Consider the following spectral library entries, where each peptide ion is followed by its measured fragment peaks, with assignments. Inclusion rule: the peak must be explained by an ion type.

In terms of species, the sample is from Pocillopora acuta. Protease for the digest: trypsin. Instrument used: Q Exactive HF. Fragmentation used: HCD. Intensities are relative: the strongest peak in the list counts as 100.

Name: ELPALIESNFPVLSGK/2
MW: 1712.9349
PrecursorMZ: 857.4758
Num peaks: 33
120.081 83 Imm-F
129.102 40 y1-H2O+
141.102 25 int(PA-CO)
147.113 21 y1+
169.097 82 int(PA)
186.123 14 y2-H2O+
197.128 16 int(PV)
201.124 11 int(LS)
204.134 22 y2+
215.139 46 a2+
243.133 25 b2+
262.119 41 int(NF)
282.181 95 int(LPA)
291.166 44 y3+
322.176 19 b3-H2O+
340.188 14 b3+
393.213 38 b4-H2O+
395.264 27 int(LPAL)
404.251 30 y4+
411.223 34 b4+
454.267 25 int(PVLSG)
496.313 15 a5+
506.299 15 b5-H2O+
524.308 41 b5+
600.371 78 y6+
736.412 24 y14++
747.445 22 y7+
861.484 18 y8+
948.513 60 y9+
1059.545 19 y10-H2O+
1077.557 100 y10+
1190.639 74 y11+
1303.733 27 y12+
P(correct): 0.99